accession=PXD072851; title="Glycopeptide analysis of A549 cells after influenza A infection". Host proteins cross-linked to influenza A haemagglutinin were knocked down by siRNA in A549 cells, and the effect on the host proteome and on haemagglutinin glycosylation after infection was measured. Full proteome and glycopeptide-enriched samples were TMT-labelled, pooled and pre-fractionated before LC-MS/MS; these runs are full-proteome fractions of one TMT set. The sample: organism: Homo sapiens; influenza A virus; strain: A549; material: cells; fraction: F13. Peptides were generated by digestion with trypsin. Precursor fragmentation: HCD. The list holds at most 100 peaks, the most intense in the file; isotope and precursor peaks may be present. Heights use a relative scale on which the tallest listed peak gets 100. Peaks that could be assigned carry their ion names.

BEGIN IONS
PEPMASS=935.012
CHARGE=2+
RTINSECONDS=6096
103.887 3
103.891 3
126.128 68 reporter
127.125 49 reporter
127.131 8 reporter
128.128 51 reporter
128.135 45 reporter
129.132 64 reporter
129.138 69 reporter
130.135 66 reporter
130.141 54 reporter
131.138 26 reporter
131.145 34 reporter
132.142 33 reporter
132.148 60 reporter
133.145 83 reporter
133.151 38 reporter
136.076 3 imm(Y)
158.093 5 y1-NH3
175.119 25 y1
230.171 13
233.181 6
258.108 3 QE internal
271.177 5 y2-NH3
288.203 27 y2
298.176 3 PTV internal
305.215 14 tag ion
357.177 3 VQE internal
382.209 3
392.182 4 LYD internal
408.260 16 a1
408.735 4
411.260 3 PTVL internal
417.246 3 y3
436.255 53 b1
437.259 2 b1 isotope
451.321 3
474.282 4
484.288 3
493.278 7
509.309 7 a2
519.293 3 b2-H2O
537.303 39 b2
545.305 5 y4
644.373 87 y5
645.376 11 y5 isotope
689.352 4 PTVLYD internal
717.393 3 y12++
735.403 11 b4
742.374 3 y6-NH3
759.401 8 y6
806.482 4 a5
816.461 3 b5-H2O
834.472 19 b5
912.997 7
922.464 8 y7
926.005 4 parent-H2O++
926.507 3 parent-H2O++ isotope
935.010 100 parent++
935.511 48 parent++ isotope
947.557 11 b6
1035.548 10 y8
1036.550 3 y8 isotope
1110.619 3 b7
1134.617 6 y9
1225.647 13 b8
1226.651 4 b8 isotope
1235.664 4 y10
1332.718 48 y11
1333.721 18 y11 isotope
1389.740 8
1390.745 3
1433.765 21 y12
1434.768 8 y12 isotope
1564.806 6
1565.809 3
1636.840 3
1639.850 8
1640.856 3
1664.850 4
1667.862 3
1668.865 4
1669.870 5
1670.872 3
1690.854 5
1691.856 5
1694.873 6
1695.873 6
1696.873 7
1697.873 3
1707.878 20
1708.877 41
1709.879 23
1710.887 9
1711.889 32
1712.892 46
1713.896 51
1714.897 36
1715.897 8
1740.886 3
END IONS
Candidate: (+304.21)-MTPTVLYDVQELR
Posterior probability: 99%
Chemical formula: C77[13C]7H138N18[15N]2O25S
Cleavages seen: 12 of 12
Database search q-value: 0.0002
Protein: Annexin A4 (ANXA4, P09525)
Position in protein: 84-96
Taxon: Homo sapiens
Observed mass: 1868.009 Da